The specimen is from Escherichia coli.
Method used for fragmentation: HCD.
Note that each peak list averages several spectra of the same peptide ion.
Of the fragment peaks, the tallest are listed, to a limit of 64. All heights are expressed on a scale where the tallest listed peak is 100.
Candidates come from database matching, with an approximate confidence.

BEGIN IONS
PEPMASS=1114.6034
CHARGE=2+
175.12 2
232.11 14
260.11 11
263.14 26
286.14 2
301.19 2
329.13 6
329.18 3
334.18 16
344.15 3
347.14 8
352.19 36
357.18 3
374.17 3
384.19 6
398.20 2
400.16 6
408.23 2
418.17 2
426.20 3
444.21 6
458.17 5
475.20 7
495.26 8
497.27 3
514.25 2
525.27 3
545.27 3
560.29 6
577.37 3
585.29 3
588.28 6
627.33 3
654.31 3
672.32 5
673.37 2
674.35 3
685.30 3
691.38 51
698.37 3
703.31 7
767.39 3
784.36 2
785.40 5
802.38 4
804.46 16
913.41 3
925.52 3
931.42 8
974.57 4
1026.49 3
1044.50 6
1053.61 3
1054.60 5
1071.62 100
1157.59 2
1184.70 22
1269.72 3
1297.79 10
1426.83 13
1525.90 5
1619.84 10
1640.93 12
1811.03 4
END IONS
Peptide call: C(+57.02)VSAGIDVEIIPGILPVSNFK [near certain, 99%]
Modified residues: carbamidomethylation on C1 | Calculated monoisotopic mass: 2227.1922 Da | Explained intensity: 72% | From protein: 5,10-methylenetetrahydrofolate reductase (metF, P0AEZ1) | Protein positions: 198-218 | Organism: Escherichia coli | Stretches of unproven order: C1-V2, G13-I14, P16-V17, N19-K21
Matched peaks: {"y3": 408.23, "y4": 495.26, "y6": 691.38, "y7": 804.46, "y9": 974.57, "y10": 1071.62, "y11": 1184.70, "y12": 1297.79, "y13": 1426.83, "y14": 1525.90, "y15": 1640.93, "y17": 1811.03, "b2": 260.11, "b3": 347.14, "b4": 418.17, "b5": 475.20, "b6": 588.28, "b7": 703.31, "b8": 802.38, "b9": 931.42, "b10": 1044.50, "b11": 1157.59, "y6-H2O": 673.37, "y6-NH3": 674.35, "y10-H2O": 1053.61, "y10-NH3": 1054.60, "b3-H2O": 329.13, "b4-H2O": 400.16, "b7-H2O": 685.30, "b8-H2O": 784.36, "b9-H2O": 913.41, "b10-H2O": 1026.49, "a2": 232.11, "a6": 560.29, "internal GID": 286.14, "internal SAGI": 329.18, "internal DVE": 344.15, "internal AGID": 357.18, "internal PVSN": 398.20, "internal PVSNF": 545.27, "internal PGILPV": 577.37}